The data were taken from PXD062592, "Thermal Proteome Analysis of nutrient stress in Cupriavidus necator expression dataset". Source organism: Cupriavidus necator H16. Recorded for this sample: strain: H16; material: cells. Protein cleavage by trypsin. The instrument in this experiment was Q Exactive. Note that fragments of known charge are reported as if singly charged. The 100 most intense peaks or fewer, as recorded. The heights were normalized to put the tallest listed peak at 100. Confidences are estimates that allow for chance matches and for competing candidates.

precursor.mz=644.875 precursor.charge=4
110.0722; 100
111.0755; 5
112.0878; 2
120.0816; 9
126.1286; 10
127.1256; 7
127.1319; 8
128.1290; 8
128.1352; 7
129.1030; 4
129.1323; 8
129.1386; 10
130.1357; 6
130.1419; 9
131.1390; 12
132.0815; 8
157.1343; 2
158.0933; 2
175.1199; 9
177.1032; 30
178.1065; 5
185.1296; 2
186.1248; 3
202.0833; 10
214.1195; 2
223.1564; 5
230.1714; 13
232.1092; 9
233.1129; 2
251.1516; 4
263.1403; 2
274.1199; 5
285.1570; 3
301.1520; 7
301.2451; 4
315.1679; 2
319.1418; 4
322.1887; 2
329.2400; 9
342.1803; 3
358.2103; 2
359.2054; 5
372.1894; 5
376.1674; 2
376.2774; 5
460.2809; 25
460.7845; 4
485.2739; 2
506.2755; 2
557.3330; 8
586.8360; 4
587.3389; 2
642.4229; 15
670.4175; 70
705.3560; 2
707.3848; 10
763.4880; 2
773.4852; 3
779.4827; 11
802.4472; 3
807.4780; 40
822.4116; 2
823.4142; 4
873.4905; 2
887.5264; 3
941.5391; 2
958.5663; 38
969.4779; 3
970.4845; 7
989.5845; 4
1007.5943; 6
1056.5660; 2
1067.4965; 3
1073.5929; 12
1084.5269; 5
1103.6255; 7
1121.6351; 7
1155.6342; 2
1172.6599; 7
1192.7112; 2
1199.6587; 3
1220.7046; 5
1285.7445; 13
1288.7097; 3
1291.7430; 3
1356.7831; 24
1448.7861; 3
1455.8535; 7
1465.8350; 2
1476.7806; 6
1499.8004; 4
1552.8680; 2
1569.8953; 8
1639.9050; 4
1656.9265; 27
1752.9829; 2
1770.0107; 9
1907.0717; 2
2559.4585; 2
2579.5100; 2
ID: (tmt)-VMPLHISNVALVDANGK(tmt)PSR, 99%
PTMs: a TMT 6/10/11-plex tag on the N-terminus and a TMT 6/10/11-plex tag on K17 | Elemental formula: C108[13C]8H196N30[15N]2O31S | Calculated mass: 2575.4674 Da | Backbone bonds with an ion: 17 of 19 | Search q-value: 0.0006 | Organism: Cupriavidus necator | Observed mass: 2575.471 Da
Marked peaks: 110.07 is imm H | 111.08 is imm H iso1 | 112.09 is imm R-NH3 | 126.13 is reporter ion | 127.13 is reporter ion | 127.13 is reporter ion | 128.13 is reporter ion | 128.14 is reporter ion | 129.13 is reporter ion | 129.14 is reporter ion | 130.14 is reporter ion | 130.14 is reporter ion | 131.14 is reporter ion | 157.13 is int AL-CO | 158.09 is y1-NH3 | 175.12 is y1 | 185.13 is int AL | 186.12 is int NV-CO | 202.08 is int SN | 214.12 is int NV | 223.16 is int LH-CO | 230.17 is tag ion | 251.15 is int LH | 285.16 is int NVA | 301.15 is int SNV | 301.25 is a1 | 315.17 is int ISN | 329.24 is b1 | 342.18 is y3-NH3 | 359.21 is y3 | 372.19 is int SNVA | 460.28 is b2 | 557.33 is b3 | 586.84 is y9^2 | 587.34 is y9^2 iso1 | 642.42 is a4 | 670.42 is b4 | 773.49 is y5 | 779.48 is a5 | 807.48 is b5 | 887.53 is y6 | 941.54 is y7-NH3 | 958.57 is y7 | 989.58 is b7-H2O | 1007.59 is b7 | 1056.57 is y8-NH3 | 1073.59 is y8 | 1103.63 is b8-H2O | 1121.64 is b8 | 1155.63 is y9-NH3 | 1172.66 is y9 | 1192.71 is a9 | 1220.70 is b9 | 1285.74 is y10 | 1291.74 is b10 | 1356.78 is y11 | 1455.85 is y12 | 1552.87 is y13-NH3 | 1569.90 is y13 | 1639.91 is y14-NH3 | 1656.93 is y14 | 1752.98 is y15-NH3 | 1770.01 is y15 | 1907.07 is y16